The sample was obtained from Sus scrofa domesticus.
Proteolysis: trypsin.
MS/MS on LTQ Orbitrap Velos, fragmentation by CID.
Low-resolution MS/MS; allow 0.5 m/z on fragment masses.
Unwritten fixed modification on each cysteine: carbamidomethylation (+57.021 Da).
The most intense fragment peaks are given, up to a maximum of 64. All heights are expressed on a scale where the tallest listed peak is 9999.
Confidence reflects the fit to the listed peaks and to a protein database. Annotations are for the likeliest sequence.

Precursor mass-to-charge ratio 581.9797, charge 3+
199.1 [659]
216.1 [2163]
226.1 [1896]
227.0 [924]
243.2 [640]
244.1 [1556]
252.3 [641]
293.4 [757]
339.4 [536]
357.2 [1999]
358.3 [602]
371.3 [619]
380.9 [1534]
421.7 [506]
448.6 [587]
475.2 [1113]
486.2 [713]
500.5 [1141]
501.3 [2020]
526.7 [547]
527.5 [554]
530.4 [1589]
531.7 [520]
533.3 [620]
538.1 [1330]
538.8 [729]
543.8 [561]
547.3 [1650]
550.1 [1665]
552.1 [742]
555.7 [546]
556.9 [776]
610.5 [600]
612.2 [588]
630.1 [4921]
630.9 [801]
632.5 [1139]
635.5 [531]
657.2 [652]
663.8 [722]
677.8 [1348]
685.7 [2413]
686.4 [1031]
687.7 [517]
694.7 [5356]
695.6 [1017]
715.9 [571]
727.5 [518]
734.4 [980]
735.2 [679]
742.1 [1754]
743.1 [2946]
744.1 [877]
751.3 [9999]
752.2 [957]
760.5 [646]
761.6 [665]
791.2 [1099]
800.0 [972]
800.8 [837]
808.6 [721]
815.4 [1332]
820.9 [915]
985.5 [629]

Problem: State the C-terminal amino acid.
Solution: The residue is lysine (K).

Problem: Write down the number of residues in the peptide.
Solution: It has 15 residues.

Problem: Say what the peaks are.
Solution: 475.2 y4 | 760.5 y6 | 530.4 y9++ | 630.1 y11++ | 694.7 y12++ | 751.3 y13++ | 501.3 y13+++ | 815.4 y14++ | 244.1 b2 | 357.2 b3 | 486.2 b4 | 635.5 b11++ | 743.1 b13++ | 243.2 y2-NH3 | 371.3 y3-NH3 | 742.1 y13-H2O++ | 226.1 b2-H2O | 216.1 a2 | 380.9 y6++ or b10+++ | 358.3 b3 isotope

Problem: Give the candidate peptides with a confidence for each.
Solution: NELEKAALDRESQLK
ID confidence: secure

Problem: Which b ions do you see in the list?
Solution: b2, b3, b4, b11 and b13.

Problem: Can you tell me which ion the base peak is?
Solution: The ion y13++ accounts for m/z 751.3: the last 13 residues (LEKAALDRESQLK), charge 2+.